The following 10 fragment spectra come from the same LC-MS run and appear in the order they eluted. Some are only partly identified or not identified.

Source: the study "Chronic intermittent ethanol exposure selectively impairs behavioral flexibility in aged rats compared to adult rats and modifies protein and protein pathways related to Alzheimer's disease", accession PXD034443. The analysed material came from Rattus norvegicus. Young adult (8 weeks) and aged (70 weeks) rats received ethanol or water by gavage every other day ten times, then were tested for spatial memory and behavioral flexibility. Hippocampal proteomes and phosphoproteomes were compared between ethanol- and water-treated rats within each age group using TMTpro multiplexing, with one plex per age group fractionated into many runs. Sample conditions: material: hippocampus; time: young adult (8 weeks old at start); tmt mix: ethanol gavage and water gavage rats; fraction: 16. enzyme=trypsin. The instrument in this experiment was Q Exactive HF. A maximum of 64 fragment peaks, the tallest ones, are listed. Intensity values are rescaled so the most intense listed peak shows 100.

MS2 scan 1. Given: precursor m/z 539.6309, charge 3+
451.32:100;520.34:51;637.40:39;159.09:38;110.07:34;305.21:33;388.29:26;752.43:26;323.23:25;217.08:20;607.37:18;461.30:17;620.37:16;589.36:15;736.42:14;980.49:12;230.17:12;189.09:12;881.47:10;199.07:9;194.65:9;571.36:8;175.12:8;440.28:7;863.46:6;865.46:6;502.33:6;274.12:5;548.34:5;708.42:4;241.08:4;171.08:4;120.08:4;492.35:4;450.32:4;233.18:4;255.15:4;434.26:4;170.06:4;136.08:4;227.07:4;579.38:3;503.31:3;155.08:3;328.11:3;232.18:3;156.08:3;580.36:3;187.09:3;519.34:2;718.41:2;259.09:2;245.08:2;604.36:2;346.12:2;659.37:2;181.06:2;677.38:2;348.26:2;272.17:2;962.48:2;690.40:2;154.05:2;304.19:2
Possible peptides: no confident match
Neutral mass: 1615.871 Da

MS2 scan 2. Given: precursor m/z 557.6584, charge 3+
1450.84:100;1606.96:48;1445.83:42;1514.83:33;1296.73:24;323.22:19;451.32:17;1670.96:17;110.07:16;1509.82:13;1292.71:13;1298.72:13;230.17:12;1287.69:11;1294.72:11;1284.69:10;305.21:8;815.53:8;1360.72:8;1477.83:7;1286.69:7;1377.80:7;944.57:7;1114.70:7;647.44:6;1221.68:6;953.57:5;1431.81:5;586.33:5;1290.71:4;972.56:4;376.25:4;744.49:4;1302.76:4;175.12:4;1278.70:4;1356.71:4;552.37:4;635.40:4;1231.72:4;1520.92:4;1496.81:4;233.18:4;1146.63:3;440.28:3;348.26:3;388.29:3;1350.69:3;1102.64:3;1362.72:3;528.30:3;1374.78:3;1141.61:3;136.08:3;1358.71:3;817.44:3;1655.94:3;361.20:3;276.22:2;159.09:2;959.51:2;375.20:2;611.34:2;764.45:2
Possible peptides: none found
Neutral mass: 1669.953 Da

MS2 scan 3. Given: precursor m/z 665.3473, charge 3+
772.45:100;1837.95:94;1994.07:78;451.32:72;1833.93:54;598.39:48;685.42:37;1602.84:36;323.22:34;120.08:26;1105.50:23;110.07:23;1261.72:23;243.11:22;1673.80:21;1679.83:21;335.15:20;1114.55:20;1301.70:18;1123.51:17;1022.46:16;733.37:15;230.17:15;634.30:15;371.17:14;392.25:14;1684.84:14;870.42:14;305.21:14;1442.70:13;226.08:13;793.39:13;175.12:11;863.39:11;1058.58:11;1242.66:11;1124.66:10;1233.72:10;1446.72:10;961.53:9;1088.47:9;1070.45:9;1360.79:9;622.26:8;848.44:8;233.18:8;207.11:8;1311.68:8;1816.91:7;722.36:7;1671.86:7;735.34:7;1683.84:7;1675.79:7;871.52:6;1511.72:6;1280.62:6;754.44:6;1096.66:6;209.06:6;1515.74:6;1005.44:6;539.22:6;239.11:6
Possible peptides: none found
Neutral mass: 1993.020 Da

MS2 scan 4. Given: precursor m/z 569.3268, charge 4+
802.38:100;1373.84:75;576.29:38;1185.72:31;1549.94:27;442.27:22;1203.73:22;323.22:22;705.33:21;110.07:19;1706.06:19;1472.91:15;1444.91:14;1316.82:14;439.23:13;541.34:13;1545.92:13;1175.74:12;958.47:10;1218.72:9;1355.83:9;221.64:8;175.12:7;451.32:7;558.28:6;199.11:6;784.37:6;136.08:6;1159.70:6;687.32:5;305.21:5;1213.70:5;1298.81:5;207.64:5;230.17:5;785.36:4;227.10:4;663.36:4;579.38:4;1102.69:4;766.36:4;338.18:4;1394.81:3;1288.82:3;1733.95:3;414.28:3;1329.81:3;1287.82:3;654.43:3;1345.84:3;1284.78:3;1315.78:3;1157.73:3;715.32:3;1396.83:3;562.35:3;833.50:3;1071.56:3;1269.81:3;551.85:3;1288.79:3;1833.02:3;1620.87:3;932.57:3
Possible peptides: no peptide assigned
Neutral mass: 2273.278 Da

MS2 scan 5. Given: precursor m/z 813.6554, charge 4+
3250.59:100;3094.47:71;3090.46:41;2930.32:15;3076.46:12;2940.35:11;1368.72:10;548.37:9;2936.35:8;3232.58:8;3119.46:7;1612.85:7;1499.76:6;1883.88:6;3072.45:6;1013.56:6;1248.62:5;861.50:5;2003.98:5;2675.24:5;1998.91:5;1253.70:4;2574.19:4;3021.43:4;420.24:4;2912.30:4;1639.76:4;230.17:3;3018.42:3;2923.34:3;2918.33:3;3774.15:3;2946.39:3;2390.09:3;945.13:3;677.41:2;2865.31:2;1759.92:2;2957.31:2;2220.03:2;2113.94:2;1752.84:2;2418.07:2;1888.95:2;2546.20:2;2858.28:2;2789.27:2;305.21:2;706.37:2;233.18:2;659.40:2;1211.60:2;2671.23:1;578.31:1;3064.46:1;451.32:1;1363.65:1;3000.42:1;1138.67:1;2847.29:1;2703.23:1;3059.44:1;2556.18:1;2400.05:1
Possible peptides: unassigned
Neutral mass: 3250.592 Da

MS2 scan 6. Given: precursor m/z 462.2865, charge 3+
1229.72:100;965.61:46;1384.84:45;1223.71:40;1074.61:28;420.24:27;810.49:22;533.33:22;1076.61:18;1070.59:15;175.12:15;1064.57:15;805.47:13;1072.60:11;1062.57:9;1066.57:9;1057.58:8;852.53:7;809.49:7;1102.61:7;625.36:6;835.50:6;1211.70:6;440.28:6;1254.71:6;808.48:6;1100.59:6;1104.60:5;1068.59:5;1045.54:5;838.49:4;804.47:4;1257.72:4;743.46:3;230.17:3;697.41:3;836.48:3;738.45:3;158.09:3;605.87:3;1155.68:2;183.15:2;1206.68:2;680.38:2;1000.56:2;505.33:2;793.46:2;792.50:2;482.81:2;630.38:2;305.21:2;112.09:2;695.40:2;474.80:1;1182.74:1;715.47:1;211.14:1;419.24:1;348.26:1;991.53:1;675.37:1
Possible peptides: unassigned
Neutral mass: 1383.838 Da

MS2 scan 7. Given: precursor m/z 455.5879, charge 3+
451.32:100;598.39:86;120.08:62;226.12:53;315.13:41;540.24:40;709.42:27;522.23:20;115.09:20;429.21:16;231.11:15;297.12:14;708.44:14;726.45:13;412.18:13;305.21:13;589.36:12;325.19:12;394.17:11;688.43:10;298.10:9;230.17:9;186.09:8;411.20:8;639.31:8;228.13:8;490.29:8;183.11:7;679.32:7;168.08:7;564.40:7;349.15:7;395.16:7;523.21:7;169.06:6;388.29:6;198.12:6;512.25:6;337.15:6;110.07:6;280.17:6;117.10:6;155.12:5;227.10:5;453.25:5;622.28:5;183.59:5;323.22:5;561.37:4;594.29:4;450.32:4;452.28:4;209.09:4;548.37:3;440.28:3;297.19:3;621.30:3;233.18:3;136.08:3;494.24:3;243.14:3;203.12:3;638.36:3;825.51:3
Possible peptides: no reliable match
Neutral mass: 1363.742 Da

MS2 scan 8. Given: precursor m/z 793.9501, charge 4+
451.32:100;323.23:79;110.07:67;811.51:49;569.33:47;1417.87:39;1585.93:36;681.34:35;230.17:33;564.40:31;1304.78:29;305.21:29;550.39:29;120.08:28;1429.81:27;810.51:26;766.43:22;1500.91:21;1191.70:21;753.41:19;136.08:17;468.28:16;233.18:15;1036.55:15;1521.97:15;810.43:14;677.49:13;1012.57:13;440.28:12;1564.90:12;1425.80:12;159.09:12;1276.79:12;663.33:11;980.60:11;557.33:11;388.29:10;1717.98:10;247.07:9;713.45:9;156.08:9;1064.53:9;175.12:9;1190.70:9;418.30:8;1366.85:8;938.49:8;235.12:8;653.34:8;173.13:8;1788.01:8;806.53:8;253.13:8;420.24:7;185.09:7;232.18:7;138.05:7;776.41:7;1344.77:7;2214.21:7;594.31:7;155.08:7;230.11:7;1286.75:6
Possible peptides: unidentified
Neutral mass: 3171.771 Da

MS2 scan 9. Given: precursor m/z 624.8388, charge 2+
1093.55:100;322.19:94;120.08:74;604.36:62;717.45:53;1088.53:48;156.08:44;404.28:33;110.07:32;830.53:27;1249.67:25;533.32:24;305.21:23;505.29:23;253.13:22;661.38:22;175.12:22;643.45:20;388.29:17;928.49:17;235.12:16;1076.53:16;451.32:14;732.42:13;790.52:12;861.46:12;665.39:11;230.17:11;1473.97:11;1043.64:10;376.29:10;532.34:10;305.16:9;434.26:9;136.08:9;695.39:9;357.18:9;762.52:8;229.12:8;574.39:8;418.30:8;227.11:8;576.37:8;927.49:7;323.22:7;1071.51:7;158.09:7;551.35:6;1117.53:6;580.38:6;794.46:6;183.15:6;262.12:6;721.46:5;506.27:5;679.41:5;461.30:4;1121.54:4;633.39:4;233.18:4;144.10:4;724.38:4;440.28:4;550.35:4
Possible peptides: {"(tmtpro)-VFNFDFR": "45%", "something else": "55%"}
Neutral mass: 1247.663 Da
Annotated peaks:
1093.55:100 = none;322.19:94 = y2;120.08:74 = imm. F;604.36:62 = none;717.45:53 = none;1088.53:48 = none;156.08:44 = none;404.28:33 = b1;110.07:32 = none;830.53:27 = none;1249.67:25 = none;533.32:24 = none;305.21:23 = whole tag;505.29:23 = none;253.13:22 = none;661.38:22 = none;175.12:22 = y1;643.45:20 = none;388.29:17 = none;928.49:17 = none;235.12:16 = none;1076.53:16 = none;451.32:14 = none;732.42:13 = none;790.52:12 = none;861.46:12 = none;665.39:11 = b3;230.17:11 = none;1473.97:11 = none;1043.64:10 = none;376.29:10 = a1;532.34:10 = none;305.16:9 = y2-NH3;434.26:9 = none;136.08:9 = none;695.39:9 = none;357.18:9 = none;762.52:8 = none;229.12:8 = none;574.39:8 = none;418.30:8 = none;227.11:8 = none;576.37:8 = none;927.49:7 = b5;323.22:7 = none;1071.51:7 = none;158.09:7 = y1-NH3;551.35:6 = b2;1117.53:6 = none;580.38:6 = none;794.46:6 = b4-H2O;183.15:6 = none;262.12:6 = none;721.46:5 = none;506.27:5 = none;679.41:5 = none;461.30:4 = none;1121.54:4 = none;633.39:4 = none;233.18:4 = none;144.10:4 = none;724.38:4 = none;440.28:4 = none;550.35:4 = none

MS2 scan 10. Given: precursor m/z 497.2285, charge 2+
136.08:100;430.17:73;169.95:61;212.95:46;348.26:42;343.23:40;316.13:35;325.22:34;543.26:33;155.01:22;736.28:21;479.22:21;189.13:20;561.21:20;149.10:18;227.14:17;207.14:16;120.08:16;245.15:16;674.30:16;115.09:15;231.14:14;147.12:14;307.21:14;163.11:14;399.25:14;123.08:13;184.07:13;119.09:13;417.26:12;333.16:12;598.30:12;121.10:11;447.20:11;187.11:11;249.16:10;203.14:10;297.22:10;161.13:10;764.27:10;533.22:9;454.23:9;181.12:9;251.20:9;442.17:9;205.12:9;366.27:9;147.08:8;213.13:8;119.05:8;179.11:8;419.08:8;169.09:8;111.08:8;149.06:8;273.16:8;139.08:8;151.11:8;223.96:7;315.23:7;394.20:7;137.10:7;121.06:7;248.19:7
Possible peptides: not identified
Neutral mass: 992.442 Da